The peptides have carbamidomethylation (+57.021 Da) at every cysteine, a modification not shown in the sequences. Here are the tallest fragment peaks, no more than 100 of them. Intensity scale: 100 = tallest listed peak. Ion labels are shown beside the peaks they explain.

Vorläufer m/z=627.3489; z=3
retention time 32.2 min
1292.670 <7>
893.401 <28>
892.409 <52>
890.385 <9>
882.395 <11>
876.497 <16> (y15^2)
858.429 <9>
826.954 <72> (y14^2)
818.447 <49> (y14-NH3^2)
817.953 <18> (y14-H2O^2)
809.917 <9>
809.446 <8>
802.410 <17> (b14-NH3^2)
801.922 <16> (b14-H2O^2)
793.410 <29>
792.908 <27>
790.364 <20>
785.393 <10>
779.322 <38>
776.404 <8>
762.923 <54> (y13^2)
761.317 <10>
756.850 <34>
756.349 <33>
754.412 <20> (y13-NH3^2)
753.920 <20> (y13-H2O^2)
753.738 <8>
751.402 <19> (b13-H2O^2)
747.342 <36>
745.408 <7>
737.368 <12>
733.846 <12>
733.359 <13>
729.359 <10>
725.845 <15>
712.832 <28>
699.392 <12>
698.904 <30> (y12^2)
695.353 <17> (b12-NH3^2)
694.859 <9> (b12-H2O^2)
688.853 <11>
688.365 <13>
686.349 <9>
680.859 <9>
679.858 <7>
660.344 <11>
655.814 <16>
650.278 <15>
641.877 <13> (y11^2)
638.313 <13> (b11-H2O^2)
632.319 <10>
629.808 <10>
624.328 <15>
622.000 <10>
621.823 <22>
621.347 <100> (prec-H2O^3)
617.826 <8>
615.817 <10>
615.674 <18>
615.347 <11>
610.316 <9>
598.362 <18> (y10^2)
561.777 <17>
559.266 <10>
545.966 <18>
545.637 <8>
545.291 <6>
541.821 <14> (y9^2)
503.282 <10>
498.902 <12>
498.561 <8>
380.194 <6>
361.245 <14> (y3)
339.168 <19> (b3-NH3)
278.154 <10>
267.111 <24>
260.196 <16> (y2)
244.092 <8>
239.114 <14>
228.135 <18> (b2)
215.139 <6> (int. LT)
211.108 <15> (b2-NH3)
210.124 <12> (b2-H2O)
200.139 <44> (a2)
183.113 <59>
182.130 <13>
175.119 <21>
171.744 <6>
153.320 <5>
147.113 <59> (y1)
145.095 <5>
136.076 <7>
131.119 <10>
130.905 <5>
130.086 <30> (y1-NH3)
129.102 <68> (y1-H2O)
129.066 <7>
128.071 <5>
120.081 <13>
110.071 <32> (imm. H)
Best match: QVQQNSLHRDSLLTLK - 0.99
Molecular formula: C80H138N26O26 | Monoisotopic mass: 1879.0276 Da | Mass error: -1.4 ppm | Matched intensity: 45% | Bonds covered: 10 of 15 | Organism: Mus musculus | Order taken from the database: H8-L13

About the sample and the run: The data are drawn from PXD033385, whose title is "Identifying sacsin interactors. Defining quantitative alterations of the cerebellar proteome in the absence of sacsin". The study's record names Homo sapiens and Mus musculus. Sample conditions: strain: C57BL/6; material: cerebellum; genotype: wild type; extract: whole tissue lysate (8 M urea); method: Orbitrap Exploris 480. Peptides were produced with trypsin as the protease. Peptide fragmentation: HCD.